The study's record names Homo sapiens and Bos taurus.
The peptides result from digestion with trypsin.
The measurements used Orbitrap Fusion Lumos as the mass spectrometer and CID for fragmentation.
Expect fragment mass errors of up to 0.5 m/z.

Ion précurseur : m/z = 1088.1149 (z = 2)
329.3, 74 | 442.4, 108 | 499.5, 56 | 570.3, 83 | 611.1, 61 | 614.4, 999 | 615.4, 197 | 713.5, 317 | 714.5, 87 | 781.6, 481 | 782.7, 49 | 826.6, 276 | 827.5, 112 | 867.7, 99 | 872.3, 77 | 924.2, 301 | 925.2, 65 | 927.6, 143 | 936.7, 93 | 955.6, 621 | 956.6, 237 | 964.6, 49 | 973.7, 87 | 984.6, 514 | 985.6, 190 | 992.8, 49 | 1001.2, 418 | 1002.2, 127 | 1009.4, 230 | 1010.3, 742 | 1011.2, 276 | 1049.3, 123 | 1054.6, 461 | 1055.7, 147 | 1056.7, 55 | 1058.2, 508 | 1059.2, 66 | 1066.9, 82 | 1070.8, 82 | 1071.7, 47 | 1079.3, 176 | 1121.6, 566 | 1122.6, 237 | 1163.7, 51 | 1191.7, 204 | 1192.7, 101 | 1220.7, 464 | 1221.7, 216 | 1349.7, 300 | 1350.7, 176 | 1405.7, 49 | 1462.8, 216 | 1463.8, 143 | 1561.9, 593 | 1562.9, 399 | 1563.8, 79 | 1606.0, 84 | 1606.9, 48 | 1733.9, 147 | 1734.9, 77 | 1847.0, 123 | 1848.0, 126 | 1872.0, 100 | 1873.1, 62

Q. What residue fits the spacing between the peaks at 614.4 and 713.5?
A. That is a gap of 99.1, so it matches valine (V) (residue mass 99.1).

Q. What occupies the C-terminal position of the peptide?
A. R (arginine).

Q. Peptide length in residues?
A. Residues: 15.

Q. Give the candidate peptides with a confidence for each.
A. (tmt)-VLGDVIEVHGK(tmt)HEER
Estimated confidence: almost certain, 99%

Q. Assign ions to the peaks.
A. 614.4 is b4+; 955.6 is b7+; 1561.9 is y11+; 1121.6 is y7+; 984.6 is y6+; 781.6 is y11++; 1220.7 is y8+; 1054.6 is b8+; 1001.2 is b14++; 1562.9 is y11+ M+1; 713.5 is b5+; 924.2 is y14++; 1349.7 is y9+; 826.6 is b6+; 1122.6 is y7+ M+1; 956.6 is b7+ M+1; 1462.8 is y10+; 1221.7 is y8+ M+1; 1191.7 is b9+; 615.4 is b4+ M+1; 985.6 is y6+ M+1; 1079.3 is p-H2O++; 1350.7 is y9+ M+1; 1733.9 is y13+; 1055.7 is b8+ M+1; 927.6 is y5+; 1463.8 is y10+ M+1; 1848.0 is y14+ M+1; 1847.0 is y14+; 827.5 is b6+ M+1; 442.4 is b2+; 1192.7 is b9+ M+1; 1872.0 is b13+; 867.7 is y13++; 936.7 is b13++; 714.5 is b5+ M+1; 1606.0 is b11+; 570.3 is y4+; 1734.9 is y13+ M+1; 872.3 is b12++; 329.3 is b1+; 1873.1 is b13+ M+1; 611.1 is y8++; 499.5 is b3+; 1163.7 is a9+; 1606.9 is b11+ M+1

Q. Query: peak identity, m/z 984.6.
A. At m/z 984.6 the ion is y6+, which denotes the last 6 residues (GKHEER), charge 1+.

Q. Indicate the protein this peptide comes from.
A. Alpha-crystallin B chain (CRYAB, P02511, Homo sapiens), residues 93 to 107; number of other genes with the same peptide: 1.

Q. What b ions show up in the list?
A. b1, b2, b3, b4, b5, b6, b7, b8, b9, b11, b12, b13 and b14.

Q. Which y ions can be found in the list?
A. y4, y5, y6, y7, y8, y9, y10, y11, y13 and y14.